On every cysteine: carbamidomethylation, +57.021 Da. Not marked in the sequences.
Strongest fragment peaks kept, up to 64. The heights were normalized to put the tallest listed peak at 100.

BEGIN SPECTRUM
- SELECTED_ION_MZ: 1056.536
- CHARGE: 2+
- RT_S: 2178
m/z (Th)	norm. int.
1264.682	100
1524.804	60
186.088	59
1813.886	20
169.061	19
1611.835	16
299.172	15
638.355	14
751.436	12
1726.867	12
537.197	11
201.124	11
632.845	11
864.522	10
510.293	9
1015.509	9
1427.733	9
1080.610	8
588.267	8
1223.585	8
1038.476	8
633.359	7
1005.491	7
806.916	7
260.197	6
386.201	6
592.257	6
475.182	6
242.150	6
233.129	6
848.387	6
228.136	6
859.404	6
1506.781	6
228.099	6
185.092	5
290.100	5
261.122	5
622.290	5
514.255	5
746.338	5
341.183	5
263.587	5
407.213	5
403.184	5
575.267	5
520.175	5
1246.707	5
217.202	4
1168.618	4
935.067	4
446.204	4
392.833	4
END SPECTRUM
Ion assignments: b2-NH3+ (169.061), internal SP (185.092), b2+ (186.088), internal IS (201.124), internal PY-CO (233.129), internal QI (242.150), y2+ (260.197), internal PY (261.122), internal SDS (290.100), b3+ (299.172), b4+ (386.201), internal ISDS (403.184), y4+ (510.293), internal PSSEL (514.255), b6+ (588.267), y11++ (632.845), y5+ (638.355), y6+ (751.436), b8+ (848.387), y7+ (864.522), y9+ (1080.610), y11+ (1264.682), y12+ (1427.733), y13-H2O+ (1506.781), y13+ (1524.804), y14+ (1611.835), y15+ (1726.867), y16+ (1813.886)
First choice: GQISDSPYPSSELLQSYLK
ID confidence: firm, 99%
Lower-ranked matches: none
Mods: none
Monoisotopic mass: 2111.0423 Da
Bond coverage: 13 of 18
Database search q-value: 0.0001
Precursor neutral mass: 2111.057 Da

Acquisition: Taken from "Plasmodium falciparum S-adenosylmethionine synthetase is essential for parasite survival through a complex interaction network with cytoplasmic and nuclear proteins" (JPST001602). The sample: organism: Plasmodium falciparum; strain: NF54; extract: streptavidin pull-down of biotinylated proteins; method: nanoLC-MS/MS Orbitrap Exploris 480 DDA positive mode. Proteolytic enzyme: trypsin. For these spectra the fragmentation method was HCD.